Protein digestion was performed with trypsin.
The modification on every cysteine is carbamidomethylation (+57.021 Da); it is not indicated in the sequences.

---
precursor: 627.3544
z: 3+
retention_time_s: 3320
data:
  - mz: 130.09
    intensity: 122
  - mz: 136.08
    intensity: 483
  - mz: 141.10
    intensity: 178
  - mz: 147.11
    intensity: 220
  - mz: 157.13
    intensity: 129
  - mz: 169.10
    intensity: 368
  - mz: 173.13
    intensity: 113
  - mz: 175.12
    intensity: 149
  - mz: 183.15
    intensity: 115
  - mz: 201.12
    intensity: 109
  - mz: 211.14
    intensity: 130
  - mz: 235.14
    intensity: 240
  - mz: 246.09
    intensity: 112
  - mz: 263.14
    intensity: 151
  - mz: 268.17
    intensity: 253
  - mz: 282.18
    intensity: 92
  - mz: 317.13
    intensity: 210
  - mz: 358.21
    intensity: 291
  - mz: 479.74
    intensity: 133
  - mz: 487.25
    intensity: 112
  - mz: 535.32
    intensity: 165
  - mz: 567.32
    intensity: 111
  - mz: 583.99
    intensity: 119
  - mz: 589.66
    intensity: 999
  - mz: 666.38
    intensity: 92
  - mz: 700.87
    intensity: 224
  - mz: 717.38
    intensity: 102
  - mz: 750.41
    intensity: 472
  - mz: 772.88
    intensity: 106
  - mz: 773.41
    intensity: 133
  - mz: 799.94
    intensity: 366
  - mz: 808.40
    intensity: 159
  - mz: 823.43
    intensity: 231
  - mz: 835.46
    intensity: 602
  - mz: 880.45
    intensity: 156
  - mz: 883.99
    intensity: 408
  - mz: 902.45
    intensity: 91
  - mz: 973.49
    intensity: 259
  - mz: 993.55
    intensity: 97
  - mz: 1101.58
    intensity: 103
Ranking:
* IPAVVEAVKAETGKEPNK (prob. 99%)
Mods: none
Chemical formula: C83H142N22O27
Share of listed intensity explained: 65%
Bond coverage: 12 of 17
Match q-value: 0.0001
Observed mass: 1879.041 Da
Labelled peaks:
mz,ion
147.11,y1 +K
358.21,y3 +PN
487.25,y4 +E
773.41,y7 +TGK
902.45,y8 +E
973.49,y9 +A
1101.58,y10 +K
700.87,y13^2+ +EAV
750.41,y14^2+ +V
799.94,y15^2+ +V
835.46,y16^2+ +A
883.99,y17^2+ +P
589.66,y17^3+
211.14,b2 +IP
282.18,b3 +A
130.09,y1-NH3
183.15,a2
141.10,int PA-CO
169.10,int PA
268.17,int PAV
567.32,int PAVVEA